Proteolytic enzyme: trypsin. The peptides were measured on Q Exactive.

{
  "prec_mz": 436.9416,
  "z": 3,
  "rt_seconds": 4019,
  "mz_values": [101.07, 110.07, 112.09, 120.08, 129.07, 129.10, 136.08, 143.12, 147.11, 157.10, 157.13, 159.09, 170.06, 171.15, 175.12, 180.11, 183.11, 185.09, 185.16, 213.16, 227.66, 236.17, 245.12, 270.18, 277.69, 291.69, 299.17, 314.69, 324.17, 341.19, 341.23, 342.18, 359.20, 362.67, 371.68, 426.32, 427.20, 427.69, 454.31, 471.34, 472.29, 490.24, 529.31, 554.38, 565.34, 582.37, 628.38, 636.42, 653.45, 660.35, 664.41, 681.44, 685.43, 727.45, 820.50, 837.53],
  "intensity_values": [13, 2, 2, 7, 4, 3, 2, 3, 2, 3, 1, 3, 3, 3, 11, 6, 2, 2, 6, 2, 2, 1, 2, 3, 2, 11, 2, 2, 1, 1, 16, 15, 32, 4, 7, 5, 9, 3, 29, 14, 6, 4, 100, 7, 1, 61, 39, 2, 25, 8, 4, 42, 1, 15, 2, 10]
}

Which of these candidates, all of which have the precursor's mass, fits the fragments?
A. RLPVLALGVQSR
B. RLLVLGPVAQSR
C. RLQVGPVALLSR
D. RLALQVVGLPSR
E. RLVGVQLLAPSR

Option D, RLALQVVGLPSR. b and y ions matched to peaks: 1 for A, 1 for B, 1 for C, 15 for D and 3 for E.

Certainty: secure
Assignments: y5 529.31 | b5 582.37 | b6 681.44 | y6 628.38 | y3 359.20 | b4 454.31 | a6 653.45 | b3 341.23 | y3-NH3 342.18 | y7 727.45 | imm(Q) 101.07 | b5++ 291.69 | y1 175.12 | b8 837.53 | a5 554.38 | y3++ 180.11 | y4 472.29 | a4 426.32 | b6-NH3 664.41 | int VG-CO 129.10 | int VGL 270.18 | int VG 157.10 | y2-NH3 245.12 | int PS 185.09 | imm(R-NH3) 112.09 | b4++ 227.66 | b8-NH3 820.50 | y6++ 314.69 | y3-H2O 341.19 | b5-NH3 565.34